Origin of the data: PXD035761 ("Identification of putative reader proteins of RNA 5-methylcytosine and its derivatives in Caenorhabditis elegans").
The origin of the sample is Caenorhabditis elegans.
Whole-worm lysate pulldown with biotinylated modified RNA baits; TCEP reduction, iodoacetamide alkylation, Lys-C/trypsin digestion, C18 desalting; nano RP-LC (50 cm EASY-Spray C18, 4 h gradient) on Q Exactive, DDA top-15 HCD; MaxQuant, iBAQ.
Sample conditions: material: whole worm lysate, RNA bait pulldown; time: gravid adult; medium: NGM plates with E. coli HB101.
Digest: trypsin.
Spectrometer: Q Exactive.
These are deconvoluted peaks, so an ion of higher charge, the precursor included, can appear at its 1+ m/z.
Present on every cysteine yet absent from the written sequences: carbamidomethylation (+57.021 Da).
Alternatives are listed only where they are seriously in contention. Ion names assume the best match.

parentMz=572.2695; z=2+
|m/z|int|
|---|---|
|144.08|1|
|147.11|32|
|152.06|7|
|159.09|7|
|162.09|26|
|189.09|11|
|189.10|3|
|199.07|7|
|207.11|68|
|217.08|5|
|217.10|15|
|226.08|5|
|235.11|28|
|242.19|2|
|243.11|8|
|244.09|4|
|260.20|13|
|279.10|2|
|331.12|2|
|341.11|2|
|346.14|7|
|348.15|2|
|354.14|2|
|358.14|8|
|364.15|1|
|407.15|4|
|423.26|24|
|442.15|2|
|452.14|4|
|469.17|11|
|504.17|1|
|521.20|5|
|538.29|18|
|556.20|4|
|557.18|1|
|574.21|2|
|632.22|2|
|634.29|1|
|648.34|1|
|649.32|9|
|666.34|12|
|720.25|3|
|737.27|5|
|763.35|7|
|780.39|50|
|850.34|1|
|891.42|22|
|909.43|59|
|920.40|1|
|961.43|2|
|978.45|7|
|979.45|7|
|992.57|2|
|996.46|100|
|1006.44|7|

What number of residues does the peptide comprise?
A total of 9 residues.

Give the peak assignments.
- 147.11: y1
- 207.11: a2
- 217.10: b2-H2O
- 226.08: internal EN-H2O
- 235.11: b2
- 242.19: y2-H2O
- 243.11: internal NQ
- 244.09: internal EN
- 260.20: y2
- 279.10: internal DY
- 331.12: internal SEN
- 346.14: b3-H2O
- 358.14: internal NQD
- 364.15: b3
- 407.15: internal QDY
- 423.26: y3
- 521.20: internal NQDY
- 538.29: y4
- 648.34: y5-H2O
- 649.32: y5-NH3
- 666.34: y5
- 780.39: y6
- 891.42: y7-H2O
- 909.43: y7
- 978.45: y8-H2O
- 979.45: y8-H2O isotope
- 996.46: y8

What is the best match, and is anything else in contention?
FSENQDYLK
Confidence: firm

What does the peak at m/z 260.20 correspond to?
Peak m/z 260.20 -> y2: the last 2 residues (LK), charge 1+.